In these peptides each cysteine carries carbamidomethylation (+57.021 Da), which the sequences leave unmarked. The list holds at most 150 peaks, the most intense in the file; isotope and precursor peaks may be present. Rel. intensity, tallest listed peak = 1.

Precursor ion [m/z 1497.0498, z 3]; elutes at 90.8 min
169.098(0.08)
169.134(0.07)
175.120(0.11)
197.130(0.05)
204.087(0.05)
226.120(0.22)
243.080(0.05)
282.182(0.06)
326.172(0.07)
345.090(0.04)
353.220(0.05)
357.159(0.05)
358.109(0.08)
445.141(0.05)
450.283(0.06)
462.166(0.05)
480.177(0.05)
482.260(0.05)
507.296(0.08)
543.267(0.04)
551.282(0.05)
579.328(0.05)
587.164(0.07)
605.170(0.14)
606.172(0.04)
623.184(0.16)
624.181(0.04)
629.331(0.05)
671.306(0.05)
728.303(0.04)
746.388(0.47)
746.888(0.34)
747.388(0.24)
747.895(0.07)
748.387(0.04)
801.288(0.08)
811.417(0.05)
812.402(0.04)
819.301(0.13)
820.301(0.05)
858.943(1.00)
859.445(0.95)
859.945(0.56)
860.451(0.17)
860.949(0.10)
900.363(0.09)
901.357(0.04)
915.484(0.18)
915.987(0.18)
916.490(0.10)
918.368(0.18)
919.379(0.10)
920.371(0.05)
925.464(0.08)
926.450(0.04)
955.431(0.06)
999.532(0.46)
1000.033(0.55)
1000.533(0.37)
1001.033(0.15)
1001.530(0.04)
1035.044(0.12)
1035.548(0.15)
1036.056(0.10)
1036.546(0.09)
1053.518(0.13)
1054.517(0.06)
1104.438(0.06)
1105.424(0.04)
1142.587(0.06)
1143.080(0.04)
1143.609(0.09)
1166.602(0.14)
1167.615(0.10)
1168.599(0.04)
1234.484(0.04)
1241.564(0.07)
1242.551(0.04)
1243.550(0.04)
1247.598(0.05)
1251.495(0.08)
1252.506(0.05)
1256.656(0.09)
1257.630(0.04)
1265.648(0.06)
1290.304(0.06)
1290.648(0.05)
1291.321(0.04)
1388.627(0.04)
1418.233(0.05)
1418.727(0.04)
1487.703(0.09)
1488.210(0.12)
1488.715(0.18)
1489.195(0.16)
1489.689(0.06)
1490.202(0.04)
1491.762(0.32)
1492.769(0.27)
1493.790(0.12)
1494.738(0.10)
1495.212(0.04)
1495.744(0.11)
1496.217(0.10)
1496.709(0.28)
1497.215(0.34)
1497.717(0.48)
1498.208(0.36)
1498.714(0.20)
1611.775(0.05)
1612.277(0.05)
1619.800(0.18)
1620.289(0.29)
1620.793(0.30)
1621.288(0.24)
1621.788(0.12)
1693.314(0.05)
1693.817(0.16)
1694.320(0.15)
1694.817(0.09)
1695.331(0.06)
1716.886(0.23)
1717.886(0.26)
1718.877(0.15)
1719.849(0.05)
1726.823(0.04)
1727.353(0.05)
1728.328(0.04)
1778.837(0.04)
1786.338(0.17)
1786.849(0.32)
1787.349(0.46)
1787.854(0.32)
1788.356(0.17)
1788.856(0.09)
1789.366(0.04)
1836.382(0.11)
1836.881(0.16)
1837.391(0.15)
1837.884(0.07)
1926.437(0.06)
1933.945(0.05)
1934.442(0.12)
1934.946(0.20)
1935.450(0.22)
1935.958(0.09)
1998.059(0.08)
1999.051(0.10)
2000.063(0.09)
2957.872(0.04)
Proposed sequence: EMDSCPVVGEFPCQNDINLSQAPALPQPEVIQNMTEFKR
Conf.: 99%
Alternatives: nothing close
Modifications: only the fixed ones
Calculated mass: 4488.0858 Da
Precursor mass error: +9.3 ppm
Explained intensity: 69%
Cleavages seen: 20 of 38
Protein: Insulin-degrading enzyme (IDE, P14735)
Protein positions: 962-1000
Species: Homo sapiens
Observed mass: 4488.128 Da
Residues the ladder does not order: E1-C5, P6-V7, G9-E10, P12-L19, S20-Q21, P23-A24, P28-E29, M34-T35, F37-K38
Ions assigned: 169.098: internal AP | 169.134: internal PV-CO | 175.120: y1 | 197.130: internal PV | 226.120: internal PQ | 243.080: b2-H2O | 282.182: internal PAL | 326.172: internal PEV | 353.220: internal PVVG | 357.159: internal CPV | 358.109: b3-H2O | 445.141: b4-H2O | 450.283: y3 | 482.260: internal PVVGE | 507.296: internal PALPQ | 551.282: internal PQPEV | 579.328: y4 | 605.170: b5-H2O | 606.172: b5-H2O M+1 | 623.184: b5 | 624.181: b5 M+1 | 629.331: internal PVVGEF | 728.303: internal PCQNDI | 746.388: y12^2 | 746.888: y12^2 M+1 | 747.388: y12^2 M+2 | 747.895: y12^2 M+3 | 801.288: b7-H2O | 811.417: y6 | 819.301: b7 | 820.301: b7 M+1 | 858.943: y14^2 | 859.445: y14^2 M+1 | 859.945: y14^2 M+2 | 860.451: y14^2 M+3 | 900.363: b8-H2O | 915.484: y15^2 | 915.987: y15^2 M+1 | 916.490: y15^2 M+2 | 918.368: b8 | 919.379: b8 M+1 | 925.464: y7 | 999.532: y17^2 | 1000.033: y17^2 M+1 | 1000.533: y17^2 M+2 | 1001.033: y17^2 M+3 | 1035.044: y18^2 | 1035.548: y18^2 M+1 | 1036.056: y18^2 M+2 | 1053.518: y8 | 1054.517: y8 M+1 | 1104.438: b10 | 1142.587: y20^2 | 1143.080: y20^2 M+1 | 1166.602: y9 | 1167.615: y9 M+1 | 1251.495: b11 | 1252.506: b11 M+1 | 1265.648: y10 | 1418.233: y25-H2O^2 | 1418.727: y25-H2O^2 M+1 | 1491.762: y12 | 1492.769: y12 M+1 | 1619.800: y13 | 1620.793: y13 M+1 | 1621.788: y13 M+2 | 1693.314: y29^2 | 1693.817: y29^2 M+1 | 1694.320: y29^2 M+2 | 1694.817: y29^2 M+3 | 1716.886: y14 | 1717.886: y14 M+1 | 1718.877: y14 M+2 | 1786.338: y31^2 | 1786.849: y31^2 M+1 | 1787.349: y31^2 M+2 | 1787.854: y31^2 M+3 | 1933.945: y34^2 | 1934.442: y34^2 M+1 | 1934.946: y34^2 M+2 | 1935.450: y34^2 M+3 | 1998.059: y17 | 1999.051: y17 M+1 | 2000.063: y17 M+2

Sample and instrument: The analysed material came from Homo sapiens. Sample details: extract: whole proteome; method: triplex SILAC (light/medium/heavy), basic reversed-phase fractionation, Q Exactive; silac mix: light DMSO, medium lenalidomide 1 uM, heavy lenalidomide 10 uM; fraction: 13. The digestion used trypsin. Fragmentation = HCD.